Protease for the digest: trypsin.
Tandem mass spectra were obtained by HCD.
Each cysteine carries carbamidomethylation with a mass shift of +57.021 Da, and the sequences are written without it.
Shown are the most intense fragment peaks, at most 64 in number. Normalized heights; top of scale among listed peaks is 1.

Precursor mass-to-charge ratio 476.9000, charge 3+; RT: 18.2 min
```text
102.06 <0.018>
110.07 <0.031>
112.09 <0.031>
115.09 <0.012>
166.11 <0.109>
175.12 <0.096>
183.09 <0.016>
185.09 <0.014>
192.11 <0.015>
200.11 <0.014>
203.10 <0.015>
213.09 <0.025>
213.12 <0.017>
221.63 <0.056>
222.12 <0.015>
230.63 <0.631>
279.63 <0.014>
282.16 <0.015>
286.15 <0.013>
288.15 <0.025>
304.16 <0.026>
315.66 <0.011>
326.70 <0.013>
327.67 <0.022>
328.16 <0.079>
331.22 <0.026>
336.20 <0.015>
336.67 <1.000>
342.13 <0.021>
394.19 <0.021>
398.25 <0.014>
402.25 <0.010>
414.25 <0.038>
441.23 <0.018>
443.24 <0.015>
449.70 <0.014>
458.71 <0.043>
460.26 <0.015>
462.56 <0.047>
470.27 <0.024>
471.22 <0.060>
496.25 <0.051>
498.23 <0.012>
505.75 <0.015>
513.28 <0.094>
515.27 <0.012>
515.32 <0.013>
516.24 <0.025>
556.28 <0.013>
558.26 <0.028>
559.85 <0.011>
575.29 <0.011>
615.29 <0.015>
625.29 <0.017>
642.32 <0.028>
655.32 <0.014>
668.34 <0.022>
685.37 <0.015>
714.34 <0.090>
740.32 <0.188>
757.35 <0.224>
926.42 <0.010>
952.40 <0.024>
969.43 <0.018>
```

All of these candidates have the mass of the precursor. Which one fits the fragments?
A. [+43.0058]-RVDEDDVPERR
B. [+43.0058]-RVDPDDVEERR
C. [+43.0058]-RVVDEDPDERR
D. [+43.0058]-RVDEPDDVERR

Candidate C: [+43.0058]-RVVDEDPDERR. Match counts for b and y ions: 8 for A, 8 for B, 17 for C and 8 for D.

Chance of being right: 99%
Fragment matches: 102.06 immonium E, 112.09 immonium R-NH3, 166.11 y2++, 175.12 y1, 185.09 DP-CO internal, 200.11 b1, 213.09 DP internal, 221.63 y3-H2O++, 222.12 y3-NH3++, 230.63 y3++, 279.63 y4-NH3++, 282.16 b2-NH3, 286.15 ER internal, 288.15 y4++, 327.67 y5-H2O++, 328.16 y5-NH3++, 331.22 y2, 336.67 y5++, 342.13 EDP internal, 394.19 y6++, 398.25 b3, 443.24 y3-NH3, 449.70 y7-H2O++, 458.71 y7++, 460.26 y3, 471.22 prec-NH3+++, 496.25 b4-NH3, 498.23 PDER internal, 513.28 b4, 558.26 y4-NH3, 575.29 y4, 615.29 y10++, 625.29 b5-NH3, 642.32 b5, 655.32 y5-NH3, 740.32 b6-NH3, 757.35 b6, 952.40 b8-NH3, 969.43 b8